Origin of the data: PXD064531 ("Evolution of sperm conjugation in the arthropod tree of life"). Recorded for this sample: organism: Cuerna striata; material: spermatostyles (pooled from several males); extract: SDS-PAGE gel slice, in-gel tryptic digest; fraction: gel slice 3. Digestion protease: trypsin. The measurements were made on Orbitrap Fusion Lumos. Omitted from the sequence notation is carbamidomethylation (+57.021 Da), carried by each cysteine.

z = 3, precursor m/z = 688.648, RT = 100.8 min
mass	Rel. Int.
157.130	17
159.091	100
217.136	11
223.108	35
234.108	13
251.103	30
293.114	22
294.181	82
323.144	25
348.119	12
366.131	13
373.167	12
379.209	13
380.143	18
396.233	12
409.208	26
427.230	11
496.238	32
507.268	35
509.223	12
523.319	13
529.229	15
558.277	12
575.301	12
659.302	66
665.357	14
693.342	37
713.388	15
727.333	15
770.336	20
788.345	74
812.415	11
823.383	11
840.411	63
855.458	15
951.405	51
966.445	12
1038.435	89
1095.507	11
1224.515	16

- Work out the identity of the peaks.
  [(294.181, "y2 +FK"), (409.208, "y3 +D"), (496.238, "y4 +S"), (659.302, "y5 +Y"), (788.345, "y6 +E"), (951.405, "y7 +Y"), (1038.435, "y8 +S"), (1224.515, "y9 +W"), (379.209, "b4"), (507.268, "b5 +Q"), (693.342, "b6 +W"), (840.411, "b7 +F"), (770.336, "y6-H2O"), (823.383, "b7-NH3"), (1095.507, "b9-H2O"), (157.130, "a2"), (812.415, "a7"), (223.108, "int SY-CO"), (251.103, "int SY"), (293.114, "int YE"), (323.144, "int GHQ"), (348.119, "int YSD-H2O"), (366.131, "int YSD"), (380.143, "int SYE"), (509.223, "int GHQW"), (159.091, "immonium W")]

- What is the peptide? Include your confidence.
  AIGHQWFWSYEYSDFK
How sure: confident